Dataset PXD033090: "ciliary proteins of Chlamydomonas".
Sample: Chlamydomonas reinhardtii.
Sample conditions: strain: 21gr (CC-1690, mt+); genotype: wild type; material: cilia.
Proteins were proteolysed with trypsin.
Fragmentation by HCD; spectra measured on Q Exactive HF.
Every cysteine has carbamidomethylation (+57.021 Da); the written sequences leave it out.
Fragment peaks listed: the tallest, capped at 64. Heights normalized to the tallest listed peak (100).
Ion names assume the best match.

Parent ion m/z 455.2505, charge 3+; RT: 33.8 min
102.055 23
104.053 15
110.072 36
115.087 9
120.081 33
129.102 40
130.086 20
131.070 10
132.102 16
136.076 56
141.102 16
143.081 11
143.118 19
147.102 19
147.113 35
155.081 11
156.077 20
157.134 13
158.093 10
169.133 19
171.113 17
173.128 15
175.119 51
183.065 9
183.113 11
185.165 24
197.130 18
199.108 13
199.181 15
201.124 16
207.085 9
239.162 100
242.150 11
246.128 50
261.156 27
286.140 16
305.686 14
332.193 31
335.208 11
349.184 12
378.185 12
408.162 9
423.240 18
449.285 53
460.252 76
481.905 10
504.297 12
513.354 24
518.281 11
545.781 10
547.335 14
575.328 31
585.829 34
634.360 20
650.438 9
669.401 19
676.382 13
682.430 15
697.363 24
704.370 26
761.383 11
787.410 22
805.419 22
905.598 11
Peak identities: 147.113 y1 | 261.156 y3 | 332.193 y4 | 460.252 y6 | 504.297 b4 | 575.328 b5 | 704.370 b6 | 805.419 b7 | 129.102 y1-18 | 130.086 y1-17 | 787.410 b7-18 | 547.335 a5 | 676.382 a6 | 102.055 immonium E | 120.081 immonium F
Possible sequences:
  RLFSAETVGAAGGK (prob. 99%)
Modifications: none | Molecular formula: C59H98N18O19 | Monoisotopic mass: 1362.7256 Da | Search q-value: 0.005